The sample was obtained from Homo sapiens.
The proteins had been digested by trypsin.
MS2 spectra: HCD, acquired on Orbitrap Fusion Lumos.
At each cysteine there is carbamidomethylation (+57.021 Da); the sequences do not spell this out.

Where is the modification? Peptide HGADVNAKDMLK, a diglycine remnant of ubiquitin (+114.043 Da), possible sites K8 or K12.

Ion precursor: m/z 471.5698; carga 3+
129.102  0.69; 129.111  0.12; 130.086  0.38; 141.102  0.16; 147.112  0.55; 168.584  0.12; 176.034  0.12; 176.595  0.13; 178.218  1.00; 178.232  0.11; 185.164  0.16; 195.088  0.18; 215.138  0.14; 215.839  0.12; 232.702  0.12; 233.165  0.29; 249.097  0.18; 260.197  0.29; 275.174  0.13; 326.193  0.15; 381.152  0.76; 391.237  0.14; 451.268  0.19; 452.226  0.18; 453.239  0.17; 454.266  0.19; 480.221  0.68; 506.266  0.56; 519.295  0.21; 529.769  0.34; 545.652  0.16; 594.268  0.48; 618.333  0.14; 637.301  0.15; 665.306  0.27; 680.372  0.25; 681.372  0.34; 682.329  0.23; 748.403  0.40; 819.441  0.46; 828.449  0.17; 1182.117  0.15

ion(s): y1 at 147.112, y2 at 260.197 and y4 at 506.266 | fits: K8 | does not fit: K12. The modification resides on K8; written in full, HGADVNAK[+114.0429]DMLK.

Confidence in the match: secure, 99%
Ions assigned: 129.102 -> y1-H2O | 130.086 -> y1-NH3 | 147.112 -> y1 | 195.088 -> b2 | 260.197 -> y2 | 381.152 -> b4 | 391.237 -> y3 | 452.226 -> a5 | 480.221 -> b5 | 506.266 -> y4 | 594.268 -> b6 | 665.306 -> b7 | 748.403 -> y5 | 819.441 -> y6